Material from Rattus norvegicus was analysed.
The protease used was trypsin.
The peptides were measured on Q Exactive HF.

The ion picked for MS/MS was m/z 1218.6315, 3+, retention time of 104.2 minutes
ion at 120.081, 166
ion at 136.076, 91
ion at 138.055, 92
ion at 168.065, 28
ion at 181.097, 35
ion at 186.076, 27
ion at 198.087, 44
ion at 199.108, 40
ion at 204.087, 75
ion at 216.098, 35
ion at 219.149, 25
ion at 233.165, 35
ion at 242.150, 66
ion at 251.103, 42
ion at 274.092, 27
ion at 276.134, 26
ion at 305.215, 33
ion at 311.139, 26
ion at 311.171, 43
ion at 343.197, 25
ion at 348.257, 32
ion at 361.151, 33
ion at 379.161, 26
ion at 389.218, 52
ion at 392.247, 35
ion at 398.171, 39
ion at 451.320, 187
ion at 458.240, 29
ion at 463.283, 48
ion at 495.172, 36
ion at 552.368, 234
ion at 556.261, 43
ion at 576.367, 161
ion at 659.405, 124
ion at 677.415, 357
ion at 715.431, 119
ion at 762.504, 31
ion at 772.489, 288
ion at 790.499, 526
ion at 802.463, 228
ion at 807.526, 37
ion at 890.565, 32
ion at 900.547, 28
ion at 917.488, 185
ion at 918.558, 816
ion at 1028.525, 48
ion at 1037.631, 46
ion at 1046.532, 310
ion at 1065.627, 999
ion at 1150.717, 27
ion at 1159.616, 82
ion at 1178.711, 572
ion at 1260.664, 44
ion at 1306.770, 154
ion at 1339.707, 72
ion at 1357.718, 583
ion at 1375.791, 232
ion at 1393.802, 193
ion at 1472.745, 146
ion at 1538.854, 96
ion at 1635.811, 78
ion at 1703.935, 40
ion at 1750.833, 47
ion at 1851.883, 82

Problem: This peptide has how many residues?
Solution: Peptide length = 26 residues.

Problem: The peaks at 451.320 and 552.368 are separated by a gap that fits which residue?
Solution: Between the peaks lies a gap of 101.048, matching threonine (T), for which the residue mass is 101.048.

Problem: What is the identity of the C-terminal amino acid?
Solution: It is lysine (K).

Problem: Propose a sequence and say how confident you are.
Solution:
1. (tmtpro)-SALTIQFIQSYFVTDYDPTIEDSYTK(tmtpro)	99%

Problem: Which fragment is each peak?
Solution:
1065.627	b7
918.558	b6
1357.718	y9
1178.711	b8
790.499	b5
677.415	b4
1046.532	y6
772.489	b5-H2O
552.368	y2
1375.791	b10-H2O
802.463	y4
1393.802	b10
451.320	y1
917.488	y5
120.081	imm F
576.367	b3
1306.770	b9
1472.745	y10
659.405	b4-H2O
715.431	y3
1538.854	b11-H2O
136.076	imm Y
1851.883	y13
1159.616	y7
1635.811	y11
1339.707	y9-H2O
242.150	internal IQ
389.218	internal IQF
463.283	b2
1028.525	y6-H2O
1750.833	y12
1037.631	a7
198.087	internal QS-H2O
1260.664	y8
556.261	internal PTIED
251.103	internal SY
1703.935	b12
199.108	internal PT
398.171	internal SYF
495.172	internal TDYD
392.247	b1
181.097	internal PT-H2O
216.098	internal QS
361.151	internal QSY-H2O
305.215	cleaved tag
890.565	a6
762.504	a5
900.547	b6-H2O
1150.717	a8
379.161	internal QSY
276.134	internal QF
311.139	internal YF
343.197	internal TIQ